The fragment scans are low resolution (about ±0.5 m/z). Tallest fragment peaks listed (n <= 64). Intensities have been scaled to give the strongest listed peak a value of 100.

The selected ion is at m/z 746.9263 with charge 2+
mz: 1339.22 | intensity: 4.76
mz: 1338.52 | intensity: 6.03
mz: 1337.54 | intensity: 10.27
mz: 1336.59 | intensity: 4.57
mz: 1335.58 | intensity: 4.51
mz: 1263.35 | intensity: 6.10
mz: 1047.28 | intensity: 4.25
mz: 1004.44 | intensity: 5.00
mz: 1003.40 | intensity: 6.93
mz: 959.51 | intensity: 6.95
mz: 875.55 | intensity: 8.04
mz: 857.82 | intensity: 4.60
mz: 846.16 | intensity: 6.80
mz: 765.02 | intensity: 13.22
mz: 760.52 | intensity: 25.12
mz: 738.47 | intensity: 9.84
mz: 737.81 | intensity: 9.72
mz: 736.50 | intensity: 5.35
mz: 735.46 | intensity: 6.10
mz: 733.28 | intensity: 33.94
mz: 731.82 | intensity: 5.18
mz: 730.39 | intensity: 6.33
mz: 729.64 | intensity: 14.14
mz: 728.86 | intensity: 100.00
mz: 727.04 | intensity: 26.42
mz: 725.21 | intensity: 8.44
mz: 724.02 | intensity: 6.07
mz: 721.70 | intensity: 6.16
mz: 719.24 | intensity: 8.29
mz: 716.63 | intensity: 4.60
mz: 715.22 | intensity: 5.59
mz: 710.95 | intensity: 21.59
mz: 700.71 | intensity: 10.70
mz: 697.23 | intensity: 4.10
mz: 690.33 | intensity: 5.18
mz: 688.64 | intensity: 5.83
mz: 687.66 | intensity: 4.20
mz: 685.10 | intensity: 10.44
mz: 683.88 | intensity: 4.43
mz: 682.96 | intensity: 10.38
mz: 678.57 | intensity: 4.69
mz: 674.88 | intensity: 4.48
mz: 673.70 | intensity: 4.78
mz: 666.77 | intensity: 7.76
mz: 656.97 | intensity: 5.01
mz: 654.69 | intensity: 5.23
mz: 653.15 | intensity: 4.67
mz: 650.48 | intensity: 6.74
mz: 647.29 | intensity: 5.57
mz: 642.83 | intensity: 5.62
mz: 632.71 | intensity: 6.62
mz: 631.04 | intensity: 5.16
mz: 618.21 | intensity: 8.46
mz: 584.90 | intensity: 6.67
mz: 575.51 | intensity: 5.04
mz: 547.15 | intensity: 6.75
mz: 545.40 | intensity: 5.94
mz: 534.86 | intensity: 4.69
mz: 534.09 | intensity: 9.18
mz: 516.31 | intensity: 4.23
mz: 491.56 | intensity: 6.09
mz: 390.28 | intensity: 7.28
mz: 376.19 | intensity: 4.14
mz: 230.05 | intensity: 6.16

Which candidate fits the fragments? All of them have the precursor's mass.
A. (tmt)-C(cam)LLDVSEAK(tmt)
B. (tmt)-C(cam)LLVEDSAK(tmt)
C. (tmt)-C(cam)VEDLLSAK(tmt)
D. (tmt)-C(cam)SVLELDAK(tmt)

Option C.

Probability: 0.99
Interpreted peaks: 376.19 is y1 +K(tmt), 534.09 is y3 +SA, 647.29 is y4 +L, 760.52 is y5 +L, 875.55 is y6 +D, 390.28 is b1 +(tmt)-C(cam), 618.21 is b3 +VE, 733.28 is b4 +D, 959.51 is b6 +LL, 516.31 is y3-H2O, 715.22 is b4-H2O, 737.81 is prec-H2O++